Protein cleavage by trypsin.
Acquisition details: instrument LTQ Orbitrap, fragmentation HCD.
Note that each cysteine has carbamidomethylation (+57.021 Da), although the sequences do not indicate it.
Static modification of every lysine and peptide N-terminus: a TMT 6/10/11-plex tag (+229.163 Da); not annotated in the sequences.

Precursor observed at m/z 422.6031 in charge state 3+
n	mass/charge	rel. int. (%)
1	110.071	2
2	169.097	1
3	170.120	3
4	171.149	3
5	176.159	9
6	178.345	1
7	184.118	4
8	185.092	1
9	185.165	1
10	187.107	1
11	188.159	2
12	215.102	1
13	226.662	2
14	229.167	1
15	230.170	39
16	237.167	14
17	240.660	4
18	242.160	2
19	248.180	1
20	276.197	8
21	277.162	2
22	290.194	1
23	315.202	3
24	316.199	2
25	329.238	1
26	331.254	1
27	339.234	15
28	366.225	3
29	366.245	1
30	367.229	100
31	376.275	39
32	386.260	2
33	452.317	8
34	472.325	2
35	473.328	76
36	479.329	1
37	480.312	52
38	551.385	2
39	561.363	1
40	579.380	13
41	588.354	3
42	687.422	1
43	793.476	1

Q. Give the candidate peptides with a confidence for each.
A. HIVVDPK - 99%

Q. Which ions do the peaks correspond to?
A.
imm H 110.071
b1^2+ 184.118
int. VD-CO 187.107
int. VD 215.102
whole tag 230.170
y2^2+ 237.167
b2^2+ 240.660
b3^2+ 290.194
a1 339.234
b1 367.229
y1 376.275
a2 452.317
y2 473.328
b2 480.312
a3 551.385
b3 579.380
y3 588.354
y4 687.422
b5 793.476

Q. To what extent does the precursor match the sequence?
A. Computed m/z 422.6042, giving -2.7 ppm error.

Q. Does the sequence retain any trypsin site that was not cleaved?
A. There are none.

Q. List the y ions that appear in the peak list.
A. y1, y2, y3 and y4.

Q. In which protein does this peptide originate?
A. Low-density lipoprotein receptor-related protein 2 (LRP2, P98164, Homo sapiens), residues 2194 to 2200; it is shared, with other genes numbering 1.